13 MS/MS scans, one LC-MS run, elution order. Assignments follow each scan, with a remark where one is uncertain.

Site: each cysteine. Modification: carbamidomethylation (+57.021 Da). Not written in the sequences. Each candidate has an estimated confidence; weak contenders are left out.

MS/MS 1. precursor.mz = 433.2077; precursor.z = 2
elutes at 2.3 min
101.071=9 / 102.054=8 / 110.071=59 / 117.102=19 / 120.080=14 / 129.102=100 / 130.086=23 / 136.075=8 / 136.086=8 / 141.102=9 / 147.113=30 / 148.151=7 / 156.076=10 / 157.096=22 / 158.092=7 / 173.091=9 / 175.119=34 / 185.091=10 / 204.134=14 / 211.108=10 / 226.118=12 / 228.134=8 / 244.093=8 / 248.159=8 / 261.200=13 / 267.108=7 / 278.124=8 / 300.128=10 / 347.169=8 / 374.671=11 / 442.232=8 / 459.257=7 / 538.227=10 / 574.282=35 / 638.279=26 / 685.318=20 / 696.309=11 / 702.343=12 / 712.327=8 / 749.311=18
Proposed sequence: VQDQM[+15.9949]TK
How sure: strong
Calculated mass: 864.4011 Da; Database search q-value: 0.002
Annotation:
| m/z | ion |
|---|---|
| 147.113 | y1 |
| 248.159 | y2 |
| 638.279 | y5 |
| 228.134 | b2 |
| 129.102 | y1-H2O |
| 130.086 | y1-NH3 |
| 459.257 | y4-CH4SO |
| 574.282 | y5-CH4SO |
| 702.343 | y6-CH4SO |
| 749.311 | y6-NH3 |
| 374.671 | y6-H2O(2+) |
| 211.108 | b2-NH3 |
| 101.071 | immonium Q |

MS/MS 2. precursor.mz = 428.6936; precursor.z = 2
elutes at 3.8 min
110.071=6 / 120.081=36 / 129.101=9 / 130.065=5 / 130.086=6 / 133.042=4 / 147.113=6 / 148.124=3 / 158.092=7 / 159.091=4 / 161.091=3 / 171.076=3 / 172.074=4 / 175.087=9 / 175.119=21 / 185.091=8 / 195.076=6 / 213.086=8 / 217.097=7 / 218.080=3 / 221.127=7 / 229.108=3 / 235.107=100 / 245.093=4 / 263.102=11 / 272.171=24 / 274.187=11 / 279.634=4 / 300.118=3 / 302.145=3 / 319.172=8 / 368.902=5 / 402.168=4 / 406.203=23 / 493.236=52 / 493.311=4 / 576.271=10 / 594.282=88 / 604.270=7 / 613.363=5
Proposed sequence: DFTSSGSR
How sure: very strong
Calculated mass: 855.3723 Da; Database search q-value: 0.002
Annotation:
| m/z | ion |
|---|---|
| 175.119 | y1 |
| 319.172 | y3 |
| 406.203 | y4 |
| 493.236 | y5 |
| 594.282 | y6 |
| 263.102 | b2 |
| 158.092 | y1-NH3 |
| 302.145 | y3-NH3 |
| 576.271 | y6-H2O |
| 245.093 | b2-H2O |
| 235.107 | a2 |
| 120.081 | immonium F |

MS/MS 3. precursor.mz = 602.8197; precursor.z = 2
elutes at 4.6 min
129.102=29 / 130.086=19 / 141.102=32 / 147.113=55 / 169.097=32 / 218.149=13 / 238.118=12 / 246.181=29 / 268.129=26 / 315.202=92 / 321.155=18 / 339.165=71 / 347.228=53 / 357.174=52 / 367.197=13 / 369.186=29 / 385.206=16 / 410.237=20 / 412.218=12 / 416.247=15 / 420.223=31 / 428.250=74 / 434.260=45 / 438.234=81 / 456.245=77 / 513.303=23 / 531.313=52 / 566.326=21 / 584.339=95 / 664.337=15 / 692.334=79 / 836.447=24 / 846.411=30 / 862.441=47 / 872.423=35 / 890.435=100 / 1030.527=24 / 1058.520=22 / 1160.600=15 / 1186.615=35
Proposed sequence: KSWGSKDTPAK
How sure: strong
Calculated mass: 1203.6248 Da; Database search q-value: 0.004
Annotation:
| m/z | ion |
|---|---|
| 147.113 | y1 |
| 218.149 | y2 |
| 315.202 | y3 |
| 416.247 | y4 |
| 890.435 | b8 |
| 1058.520 | b10 |
| 129.102 | y1-H2O |
| 130.086 | y1-NH3 |
| 872.423 | b8-H2O |
| 862.441 | a8 |
| 1030.527 | a10 |

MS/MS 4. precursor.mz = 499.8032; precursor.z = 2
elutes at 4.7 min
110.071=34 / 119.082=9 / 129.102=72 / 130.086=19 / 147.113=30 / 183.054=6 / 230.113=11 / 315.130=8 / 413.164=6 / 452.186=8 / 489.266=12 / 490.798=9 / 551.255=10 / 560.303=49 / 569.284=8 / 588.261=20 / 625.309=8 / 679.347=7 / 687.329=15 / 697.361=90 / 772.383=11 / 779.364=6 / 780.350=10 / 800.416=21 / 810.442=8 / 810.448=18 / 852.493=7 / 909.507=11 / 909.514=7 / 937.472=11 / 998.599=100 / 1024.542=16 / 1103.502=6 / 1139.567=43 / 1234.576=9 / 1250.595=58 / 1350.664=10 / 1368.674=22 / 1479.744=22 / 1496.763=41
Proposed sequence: RPRRQASK
How sure: weak
Alternative assignments: RPPILTSSK, very weak
The evidence is split between these peptides.
Annotation under the best match:
| m/z | ion |
|---|---|
| 147.113 | y1 |
| 852.493 | b7 |
| 129.102 | y1-H2O |
| 130.086 | y1-NH3 |
| 490.798 | precursor-H2O(2+) |
| 998.599 | precursor |

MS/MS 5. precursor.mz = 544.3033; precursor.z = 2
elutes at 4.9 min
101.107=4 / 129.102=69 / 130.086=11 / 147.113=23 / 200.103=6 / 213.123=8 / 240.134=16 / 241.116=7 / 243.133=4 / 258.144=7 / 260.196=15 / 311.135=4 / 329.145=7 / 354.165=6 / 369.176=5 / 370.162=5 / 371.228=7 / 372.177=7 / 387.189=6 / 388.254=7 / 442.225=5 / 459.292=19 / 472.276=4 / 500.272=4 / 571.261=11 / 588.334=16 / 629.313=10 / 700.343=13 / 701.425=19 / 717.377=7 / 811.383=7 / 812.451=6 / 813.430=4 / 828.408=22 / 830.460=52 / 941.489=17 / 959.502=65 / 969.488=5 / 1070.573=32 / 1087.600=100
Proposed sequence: KEEIEAQIK
How sure: very strong
Calculated mass: 1086.5921 Da; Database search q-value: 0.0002
Annotation:
| m/z | ion |
|---|---|
| 147.113 | y1 |
| 260.196 | y2 |
| 388.254 | y3 |
| 459.292 | y4 |
| 588.334 | y5 |
| 830.460 | y7 |
| 959.502 | y8 |
| 258.144 | b2 |
| 387.189 | b3 |
| 500.272 | b4 |
| 629.313 | b5 |
| 700.343 | b6 |
| 828.408 | b7 |
| 941.489 | b8 |
| 129.102 | y1-H2O |
| 130.086 | y1-NH3 |
| 371.228 | y3-NH3 |
| 812.451 | y7-H2O |
| 813.430 | y7-NH3 |
| 240.134 | b2-H2O |
| 241.116 | b2-NH3 |
| 369.176 | b3-H2O |
| 370.162 | b3-NH3 |
| 811.383 | b7-NH3 |
| 101.107 | a1 |
| 472.276 | a4 |
| 1087.600 | precursor |
| 200.103 | internal AQ |
| 243.133 | internal EI |
| 311.135 | internal EAQ-H2O |
| 329.145 | internal EAQ |
| 354.165 | internal EEI-H2O |
| 372.177 | internal EEI |
| 442.225 | internal IEAQ |

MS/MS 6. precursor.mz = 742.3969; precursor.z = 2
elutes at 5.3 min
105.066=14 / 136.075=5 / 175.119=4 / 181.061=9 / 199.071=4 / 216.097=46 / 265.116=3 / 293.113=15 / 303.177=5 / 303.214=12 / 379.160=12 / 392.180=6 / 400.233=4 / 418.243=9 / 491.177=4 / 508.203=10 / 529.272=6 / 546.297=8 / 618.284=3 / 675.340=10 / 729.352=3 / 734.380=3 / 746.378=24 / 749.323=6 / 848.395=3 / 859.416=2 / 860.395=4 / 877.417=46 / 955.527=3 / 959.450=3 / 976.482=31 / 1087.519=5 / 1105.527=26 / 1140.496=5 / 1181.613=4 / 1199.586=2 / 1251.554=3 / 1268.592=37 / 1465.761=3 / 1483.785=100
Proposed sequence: KREDEAPILEQR
How sure: strong
Calculated mass: 1482.7791 Da; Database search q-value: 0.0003
Annotation:
| m/z | ion |
|---|---|
| 175.119 | y1 |
| 303.177 | y2 |
| 955.527 | y8 |
| 1199.586 | y10 |
| 529.272 | b4 |
| 729.352 | b6 |
| 1181.613 | b10 |
| 1483.785 | precursor |

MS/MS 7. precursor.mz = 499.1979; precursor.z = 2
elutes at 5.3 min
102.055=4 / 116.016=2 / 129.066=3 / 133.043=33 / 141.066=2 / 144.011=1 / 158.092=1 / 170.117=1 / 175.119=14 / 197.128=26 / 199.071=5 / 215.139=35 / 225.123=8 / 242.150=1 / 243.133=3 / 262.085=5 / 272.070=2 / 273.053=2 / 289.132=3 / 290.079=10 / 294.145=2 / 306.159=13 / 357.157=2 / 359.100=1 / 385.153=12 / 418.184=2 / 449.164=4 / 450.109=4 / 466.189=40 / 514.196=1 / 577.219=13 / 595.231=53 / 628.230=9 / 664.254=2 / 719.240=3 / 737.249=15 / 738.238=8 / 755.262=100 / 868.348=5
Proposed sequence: ELCECMR
How sure: very strong
Calculated mass: 996.3827 Da; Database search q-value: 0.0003
Annotation:
| m/z | ion |
|---|---|
| 175.119 | y1 |
| 306.159 | y2 |
| 466.189 | y3 |
| 595.231 | y4 |
| 755.262 | y5 |
| 868.348 | y6 |
| 243.133 | b2 |
| 158.092 | y1-NH3 |
| 289.132 | y2-NH3 |
| 449.164 | y3-NH3 |
| 577.219 | y4-H2O |
| 737.249 | y5-H2O |
| 738.238 | y5-NH3 |
| 225.123 | b2-H2O |
| 385.153 | b3-H2O |
| 514.196 | b4-H2O |
| 102.055 | a1 |
| 215.139 | a2 |
| 262.085 | internal CE-CO |
| 272.070 | internal CE-H2O |
| 290.079 | internal CE |
| 450.109 | internal CEC |
| 133.043 | immonium C(cam) |

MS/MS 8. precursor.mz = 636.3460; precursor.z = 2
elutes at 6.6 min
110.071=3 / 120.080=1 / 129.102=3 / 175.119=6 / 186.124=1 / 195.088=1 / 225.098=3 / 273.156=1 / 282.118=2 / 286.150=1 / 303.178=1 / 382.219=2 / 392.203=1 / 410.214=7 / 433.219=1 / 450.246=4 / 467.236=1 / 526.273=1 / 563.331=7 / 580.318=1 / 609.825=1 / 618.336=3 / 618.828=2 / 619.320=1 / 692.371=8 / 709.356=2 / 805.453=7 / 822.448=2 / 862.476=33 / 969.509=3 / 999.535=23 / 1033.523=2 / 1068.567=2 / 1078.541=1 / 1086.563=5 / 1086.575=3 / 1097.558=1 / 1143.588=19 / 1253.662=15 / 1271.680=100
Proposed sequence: KGSHGLEIFQR
How sure: very strong
Calculated mass: 1270.6782 Da; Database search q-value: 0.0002
Annotation:
| m/z | ion |
|---|---|
| 175.119 | y1 |
| 303.178 | y2 |
| 450.246 | y3 |
| 563.331 | y4 |
| 692.371 | y5 |
| 805.453 | y6 |
| 862.476 | y7 |
| 999.535 | y8 |
| 1086.575 | y9 |
| 1143.588 | y10 |
| 186.124 | b2 |
| 273.156 | b3 |
| 410.214 | b4 |
| 467.236 | b5 |
| 580.318 | b6 |
| 709.356 | b7 |
| 822.448 | b8 |
| 969.509 | b9 |
| 1097.558 | b10 |
| 286.150 | y2-NH3 |
| 433.219 | y3-NH3 |
| 1068.567 | y9-H2O |
| 392.203 | b4-H2O |
| 382.219 | a4 |
| 1271.680 | precursor |
| 195.088 | internal HG |
| 225.098 | internal SH |
| 282.118 | internal GSH |
| 110.071 | immonium H |
| 120.080 | immonium F |

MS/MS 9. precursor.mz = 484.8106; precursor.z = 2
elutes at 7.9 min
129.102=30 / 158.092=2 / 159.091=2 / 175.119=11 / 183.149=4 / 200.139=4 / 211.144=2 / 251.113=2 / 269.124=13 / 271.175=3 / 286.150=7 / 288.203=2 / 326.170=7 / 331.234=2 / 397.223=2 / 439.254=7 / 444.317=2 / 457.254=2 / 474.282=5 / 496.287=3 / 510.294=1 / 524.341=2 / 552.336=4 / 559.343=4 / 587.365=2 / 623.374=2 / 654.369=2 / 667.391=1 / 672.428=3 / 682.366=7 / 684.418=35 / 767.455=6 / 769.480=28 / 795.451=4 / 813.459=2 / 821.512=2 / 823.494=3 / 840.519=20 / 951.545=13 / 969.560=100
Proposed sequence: AKPIDLLAK
How sure: strong
Calculated mass: 967.6066 Da; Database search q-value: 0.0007
Annotation:
| m/z | ion |
|---|---|
| 331.234 | y3 |
| 444.317 | y4 |
| 559.343 | y5 |
| 672.428 | y6 |
| 769.480 | y7 |
| 200.139 | b2 |
| 129.102 | y1-H2O |
Likely co-fragmented peptide: ERPIWLR (2+, m/z 485.29): y1 175.119, b2 286.150, y2 288.203, y3 474.282, b4 496.287, y4 587.365, b5 682.366, y5 684.418, b6 795.451, y6 840.519

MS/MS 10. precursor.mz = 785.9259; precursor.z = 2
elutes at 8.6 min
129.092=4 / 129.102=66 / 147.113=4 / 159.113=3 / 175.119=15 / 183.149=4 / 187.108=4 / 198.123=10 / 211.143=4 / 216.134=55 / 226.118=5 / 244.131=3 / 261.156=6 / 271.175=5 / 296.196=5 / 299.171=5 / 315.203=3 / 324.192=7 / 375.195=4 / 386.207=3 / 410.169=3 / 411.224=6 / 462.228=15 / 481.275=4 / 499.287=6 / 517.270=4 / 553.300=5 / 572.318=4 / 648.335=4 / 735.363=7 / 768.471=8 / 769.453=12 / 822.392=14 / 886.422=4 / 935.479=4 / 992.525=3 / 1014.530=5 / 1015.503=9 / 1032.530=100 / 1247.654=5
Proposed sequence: [-17.0265]-QLVSKPLSSSVSNNK
How sure: very strong
Calculated mass: 1569.8362 Da; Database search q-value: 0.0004
Annotation:
| m/z | ion |
|---|---|
| 147.113 | y1 |
| 261.156 | y2 |
| 375.195 | y3 |
| 462.228 | y4 |
| 648.335 | y6 |
| 735.363 | y7 |
| 822.392 | y8 |
| 935.479 | y9 |
| 1032.530 | y10 |
| 1247.654 | y12 |
| 324.192 | b3 |
| 411.224 | b4 |
| 129.102 | y1-H2O |
| 244.131 | y2-NH3 |
| 1014.530 | y10-H2O |
| 1015.503 | y10-NH3 |
| 296.196 | a3 |
| 159.113 | internal VS-CO |
| 183.149 | internal PL-CO |
| 187.108 | internal VS |
| 198.123 | internal SK-H2O |
| 211.143 | internal PL |
| 216.134 | internal SK |
| 315.203 | internal VSK |

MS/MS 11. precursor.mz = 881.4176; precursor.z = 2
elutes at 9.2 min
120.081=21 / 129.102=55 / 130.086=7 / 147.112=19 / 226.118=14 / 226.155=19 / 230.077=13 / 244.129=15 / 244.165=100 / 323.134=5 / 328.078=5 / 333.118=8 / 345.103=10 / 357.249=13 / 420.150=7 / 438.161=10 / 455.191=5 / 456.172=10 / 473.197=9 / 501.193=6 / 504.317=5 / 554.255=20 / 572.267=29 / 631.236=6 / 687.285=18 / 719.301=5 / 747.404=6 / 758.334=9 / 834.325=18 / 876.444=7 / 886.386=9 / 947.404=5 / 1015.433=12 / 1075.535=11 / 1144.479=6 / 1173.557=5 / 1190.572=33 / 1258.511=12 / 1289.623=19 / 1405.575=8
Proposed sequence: DNDKVDAQEENFLPK
How sure: very strong
Calculated mass: 1760.8217 Da; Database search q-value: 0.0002
Annotation:
| m/z | ion |
|---|---|
| 147.112 | y1 |
| 244.165 | y2 |
| 357.249 | y3 |
| 504.317 | y4 |
| 747.404 | y6 |
| 876.444 | y7 |
| 1075.535 | y9 |
| 1190.572 | y10 |
| 1289.623 | y11 |
| 230.077 | b2 |
| 345.103 | b3 |
| 473.197 | b4 |
| 572.267 | b5 |
| 687.285 | b6 |
| 758.334 | b7 |
| 886.386 | b8 |
| 1015.433 | b9 |
| 1144.479 | b10 |
| 1258.511 | b11 |
| 1405.575 | b12 |
| 129.102 | y1-H2O |
| 130.086 | y1-NH3 |
| 226.155 | y2-H2O |
| 1173.557 | y10-NH3 |
| 328.078 | b3-NH3 |
| 455.191 | b4-H2O |
| 456.172 | b4-NH3 |
| 554.255 | b5-H2O |
| 244.129 | internal DK |
| 501.193 | internal QEEN |
| 120.081 | immonium F |

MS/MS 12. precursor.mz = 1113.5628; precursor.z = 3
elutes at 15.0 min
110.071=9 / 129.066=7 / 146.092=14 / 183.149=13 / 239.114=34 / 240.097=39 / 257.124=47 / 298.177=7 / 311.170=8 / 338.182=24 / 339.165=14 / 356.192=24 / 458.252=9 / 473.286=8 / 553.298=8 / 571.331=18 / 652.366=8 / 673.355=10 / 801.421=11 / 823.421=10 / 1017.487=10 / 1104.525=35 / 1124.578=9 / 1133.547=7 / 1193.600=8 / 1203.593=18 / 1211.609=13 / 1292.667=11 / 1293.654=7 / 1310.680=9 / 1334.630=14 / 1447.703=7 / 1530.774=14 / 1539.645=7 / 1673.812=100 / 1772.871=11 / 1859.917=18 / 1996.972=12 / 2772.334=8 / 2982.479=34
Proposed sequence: QQVPLSTATVSMVHSVPELMVSSEQAEQLGR
How sure: strong
Calculated mass: 3337.6646 Da; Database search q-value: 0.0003
Annotation:
| m/z | ion |
|---|---|
| 473.286 | y4 |
| 673.355 | y6 |
| 801.421 | y7 |
| 1017.487 | y9 |
| 1104.525 | y10 |
| 1203.593 | y11 |
| 1334.630 | y12 |
| 1447.703 | y13 |
| 1673.812 | y15 |
| 1772.871 | y16 |
| 1859.917 | y17 |
| 1996.972 | y18 |
| 257.124 | b2 |
| 356.192 | b3 |
| 239.114 | b2-H2O |
| 240.097 | b2-NH3 |
| 338.182 | b3-H2O |
| 339.165 | b3-NH3 |
| 298.177 | internal PLS |
| 110.071 | immonium H |

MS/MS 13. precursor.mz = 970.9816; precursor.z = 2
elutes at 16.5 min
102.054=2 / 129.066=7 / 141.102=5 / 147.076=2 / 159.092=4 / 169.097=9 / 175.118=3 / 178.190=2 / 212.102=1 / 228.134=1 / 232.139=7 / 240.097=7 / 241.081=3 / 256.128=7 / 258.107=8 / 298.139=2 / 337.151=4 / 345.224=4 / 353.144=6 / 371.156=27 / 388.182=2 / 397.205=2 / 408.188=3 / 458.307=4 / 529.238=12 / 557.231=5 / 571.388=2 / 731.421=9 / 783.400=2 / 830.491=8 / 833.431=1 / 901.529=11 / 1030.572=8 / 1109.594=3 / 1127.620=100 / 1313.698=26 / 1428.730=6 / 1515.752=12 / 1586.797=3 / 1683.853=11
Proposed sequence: EQPASDWPEAVCLLIGR
How sure: very strong
Calculated mass: 1939.9462 Da; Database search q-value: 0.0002
Annotation:
| m/z | ion |
|---|---|
| 175.118 | y1 |
| 232.139 | y2 |
| 345.224 | y3 |
| 458.307 | y4 |
| 571.388 | y5 |
| 731.421 | y6 |
| 830.491 | y7 |
| 901.529 | y8 |
| 1030.572 | y9 |
| 1127.620 | y10 |
| 1313.698 | y11 |
| 1428.730 | y12 |
| 1515.752 | y13 |
| 1586.797 | y14 |
| 1683.853 | y15 |
| 258.107 | b2 |
| 833.431 | y15-H2O(2+) |
| 240.097 | b2-H2O |
| 241.081 | b2-NH3 |
| 337.151 | b3-H2O |
| 408.188 | b4-H2O |
| 102.054 | a1 |
| 141.102 | internal PA-CO |
| 169.097 | internal PA |
| 256.128 | internal PAS |
| 298.139 | internal PEA |
| 371.156 | internal PASD |
| 397.205 | internal PEAV |
| 557.231 | internal PASDW |
| 159.092 | immonium W |

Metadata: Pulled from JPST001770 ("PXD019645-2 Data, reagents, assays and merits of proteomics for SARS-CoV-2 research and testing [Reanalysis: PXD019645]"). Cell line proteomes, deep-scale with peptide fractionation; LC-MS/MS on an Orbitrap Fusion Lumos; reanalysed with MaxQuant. Protein digestion was performed with trypsin. The experiment used Orbitrap Fusion Lumos as its mass spectrometer.